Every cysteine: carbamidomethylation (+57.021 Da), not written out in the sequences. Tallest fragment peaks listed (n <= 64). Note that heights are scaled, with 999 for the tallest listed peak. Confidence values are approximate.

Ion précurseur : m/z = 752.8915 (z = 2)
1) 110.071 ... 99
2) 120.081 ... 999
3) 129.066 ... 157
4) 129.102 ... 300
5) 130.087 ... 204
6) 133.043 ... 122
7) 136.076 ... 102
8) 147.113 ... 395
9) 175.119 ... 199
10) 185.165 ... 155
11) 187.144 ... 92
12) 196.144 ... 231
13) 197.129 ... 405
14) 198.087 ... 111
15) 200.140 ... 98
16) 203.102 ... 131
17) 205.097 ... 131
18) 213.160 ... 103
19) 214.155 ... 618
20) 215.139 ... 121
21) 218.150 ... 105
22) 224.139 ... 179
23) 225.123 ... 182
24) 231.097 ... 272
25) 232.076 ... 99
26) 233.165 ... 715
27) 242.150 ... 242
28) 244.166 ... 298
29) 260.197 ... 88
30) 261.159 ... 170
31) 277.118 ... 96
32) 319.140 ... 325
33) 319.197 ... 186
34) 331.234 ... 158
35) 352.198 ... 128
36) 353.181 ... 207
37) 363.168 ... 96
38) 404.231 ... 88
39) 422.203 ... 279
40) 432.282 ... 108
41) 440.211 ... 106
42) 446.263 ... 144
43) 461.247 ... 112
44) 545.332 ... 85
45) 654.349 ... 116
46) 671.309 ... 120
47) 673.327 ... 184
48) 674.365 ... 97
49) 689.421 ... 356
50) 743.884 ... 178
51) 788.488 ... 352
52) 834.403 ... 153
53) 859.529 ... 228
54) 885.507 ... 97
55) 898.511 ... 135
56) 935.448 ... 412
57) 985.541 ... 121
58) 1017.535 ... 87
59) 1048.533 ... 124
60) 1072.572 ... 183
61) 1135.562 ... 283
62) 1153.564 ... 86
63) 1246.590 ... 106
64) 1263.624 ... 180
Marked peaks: y1-H2O = 129.102 | y1-NH3 = 130.087 | Imm-C(cam) = 133.043 | y1 = 147.113 | a2 = 214.155 | b2-H2O = 224.139 | b2-NH3 = 225.123 | b2 = 242.150 | y2 = 260.197 | y3 = 331.234 | b3-H2O = 352.198 | b3-NH3 = 353.181 | b4-NH3 = 440.211 | y4 = 446.263 | y5 = 545.332 | b6-NH3 = 654.349 | y6 = 674.365 | prec-H2O 2+ = 743.884 | y7 = 834.403 | y8 = 935.448 | y9 = 1048.533 | y10 = 1135.562 | y11-NH3 = 1246.590 | y11 = 1263.624
Best hit: QIQSLTCEVDALK
Confidence: near certain
Could also be: n/a
PTMs: only the fixed ones; Precursor mass error: +5.4 ppm; Matched intensity: 37%; Bonds covered: 11 of 12; From protein: Vimentin (VIM, H0YST2); Residues: 434-446

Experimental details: The analysed material came from Taeniopygia guttata. The enzyme used for digestion was trypsin. Precursors were fragmented using HCD; instrument: Q Exactive.